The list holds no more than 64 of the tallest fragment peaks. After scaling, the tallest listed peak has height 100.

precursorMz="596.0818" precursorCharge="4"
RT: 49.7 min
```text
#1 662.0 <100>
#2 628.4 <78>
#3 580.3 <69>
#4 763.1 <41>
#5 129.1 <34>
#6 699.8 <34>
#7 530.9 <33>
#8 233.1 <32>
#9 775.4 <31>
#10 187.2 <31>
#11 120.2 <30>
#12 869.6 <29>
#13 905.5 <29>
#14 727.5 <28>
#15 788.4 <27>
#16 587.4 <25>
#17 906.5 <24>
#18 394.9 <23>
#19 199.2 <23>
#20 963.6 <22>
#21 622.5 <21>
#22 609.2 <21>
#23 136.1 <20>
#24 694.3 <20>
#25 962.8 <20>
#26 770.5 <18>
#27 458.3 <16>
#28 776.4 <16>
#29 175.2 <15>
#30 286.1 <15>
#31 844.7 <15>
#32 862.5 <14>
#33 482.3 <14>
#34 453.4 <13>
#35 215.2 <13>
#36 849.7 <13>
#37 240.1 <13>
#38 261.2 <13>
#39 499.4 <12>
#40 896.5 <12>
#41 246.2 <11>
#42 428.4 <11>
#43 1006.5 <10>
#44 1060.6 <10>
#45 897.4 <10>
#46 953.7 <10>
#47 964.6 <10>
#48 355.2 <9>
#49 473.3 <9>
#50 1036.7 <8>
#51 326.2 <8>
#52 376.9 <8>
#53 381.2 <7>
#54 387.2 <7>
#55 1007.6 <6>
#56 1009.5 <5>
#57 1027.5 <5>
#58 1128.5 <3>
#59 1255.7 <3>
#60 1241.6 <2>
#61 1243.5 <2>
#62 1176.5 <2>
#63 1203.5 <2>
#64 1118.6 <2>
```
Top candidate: EGVLTGSPEQKEEAAKGLGLVIR - 99%
Formula: C103H177N29O35 | Intensity explained: 38% | Cleavages seen: 8 of 22 | From protein: Stalled ribosome sensor GCN1 (Gcn1, E9PVA8) | Protein positions: 2270-2292 | Order not fixed by the main ion series: E1-G2, T5-S7, P8-A15, G17-L20, V21-I22
Explained peaks:
175.2 → y1
387.2 → y3
727.5 → y7
428.4 → y8++
869.6 → y16++
580.3 → y16+++
662.0 → y19+++
699.8 → y20+++
187.2 → b2
286.1 → b3
381.2 → b4-H2O
482.3 → b5-H2O or y4-H2O
609.2 → y17+++ or b18+++
628.4 → y12++ or b12++

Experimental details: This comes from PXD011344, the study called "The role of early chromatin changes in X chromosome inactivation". The sample under study is from Mus musculus. The proteins were cleaved with trypsin. Run on Orbitrap Fusion, fragmented with HCD. Fragment m/z values are accurate only to about 0.5.